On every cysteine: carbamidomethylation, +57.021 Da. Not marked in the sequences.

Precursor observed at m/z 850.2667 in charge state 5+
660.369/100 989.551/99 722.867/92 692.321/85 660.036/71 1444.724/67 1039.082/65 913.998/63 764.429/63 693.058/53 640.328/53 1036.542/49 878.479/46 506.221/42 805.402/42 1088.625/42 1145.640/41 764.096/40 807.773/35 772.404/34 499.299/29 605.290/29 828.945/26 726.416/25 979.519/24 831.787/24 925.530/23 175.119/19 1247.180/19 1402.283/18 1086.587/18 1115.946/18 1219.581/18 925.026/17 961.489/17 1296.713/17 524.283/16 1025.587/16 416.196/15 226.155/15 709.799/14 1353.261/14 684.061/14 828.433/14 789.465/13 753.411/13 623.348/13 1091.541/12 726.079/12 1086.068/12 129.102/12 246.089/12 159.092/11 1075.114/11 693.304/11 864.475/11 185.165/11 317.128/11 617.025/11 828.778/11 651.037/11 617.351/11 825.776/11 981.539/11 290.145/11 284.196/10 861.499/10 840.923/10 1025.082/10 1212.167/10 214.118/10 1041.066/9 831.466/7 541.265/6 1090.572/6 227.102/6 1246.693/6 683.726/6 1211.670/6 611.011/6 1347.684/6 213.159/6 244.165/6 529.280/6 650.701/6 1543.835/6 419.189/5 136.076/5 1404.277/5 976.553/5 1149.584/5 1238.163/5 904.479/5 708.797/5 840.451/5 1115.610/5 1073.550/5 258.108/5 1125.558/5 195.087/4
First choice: PLTRKPILLQRMEGSQEVVNMAVIVPKEEGVISVSEDR
Confidence: very strong
Calculated monoisotopic mass: 4246.2817 Da | Mass error: +3.6 ppm | Bonds covered: 21 of 37 | Protein's organism: Homo sapiens | Measured neutral mass: 4246.297 Da
Peaks accounted for: 175.119: y1; 290.145: y2; 419.189: y3; 506.221: y4; 605.290: y5; 692.321: y6; 805.402: y7; 904.479: y8; 961.489: y9; 1219.581: y11; 1347.684: y12; 1444.724: y13; 722.867: y13^2+; 772.404: y14^2+; 828.945: y15^2+; 878.479: y16^2+; 913.998: y17^2+; 979.519: y18^2+; 1036.542: y19^2+; 1086.068: y20^2+; 925.026: b16^2+; 617.025: b16^3+; 989.551: b17^2+; 660.036: b17^3+; 1039.082: b18^2+; 693.058: b18^3+; 1088.625: b19^2+; 726.079: b19^3+; 1145.640: b20^2+; 764.096: b20^3+; 807.773: b21^3+; 1246.693: b22^2+; 864.475: b23^3+; 1402.283: b25^2+; 1238.163: b22-NH3^2+; 284.196: a3; 185.165: internal VI-CO; 213.159: internal VI; 214.118: internal VN; 226.155: internal KP; 246.089: internal NM; 258.108: internal QE; 317.128: internal NMA; 416.196: internal VNMA; 541.265: internal PKEEG; 640.328: internal PKEEGV; 660.369: b17^3+ iso1; 726.416: b19^3+ iso1; 764.429: b20^3+ iso1; 925.530: b16^2+ iso1

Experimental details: Taxonomy: Homo sapiens. Proteins were digested with trypsin. Fragmentation mode: HCD.